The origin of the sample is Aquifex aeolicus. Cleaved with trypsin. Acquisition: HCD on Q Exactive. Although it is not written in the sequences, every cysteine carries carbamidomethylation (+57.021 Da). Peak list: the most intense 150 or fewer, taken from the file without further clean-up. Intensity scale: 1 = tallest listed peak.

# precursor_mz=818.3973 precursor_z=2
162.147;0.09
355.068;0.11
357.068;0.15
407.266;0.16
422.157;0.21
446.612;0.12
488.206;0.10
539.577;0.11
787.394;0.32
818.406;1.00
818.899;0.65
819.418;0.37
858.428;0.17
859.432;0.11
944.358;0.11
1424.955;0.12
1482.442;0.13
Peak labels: [(422.157, "b(3)"), (787.394, "y(6)"), (858.428, "y(7)"), (859.432, "y(7) M+1")]
Likeliest peptide: YEEIDKAPEEKER
ID confidence: 90%
Alternative assignments: none in contention
Modified residues: none; Chemical formula: C70H110N18O27; Monoisotopic mass: 1634.7788 Da; Matched intensity: 20%; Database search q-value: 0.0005; Protein: Elongation factor Tu (tufA, O66429); Residues: 51-63; Neutral mass: 1634.780 Da; Stretches of unproven order: Y1-E3, I4-K6, P8-R13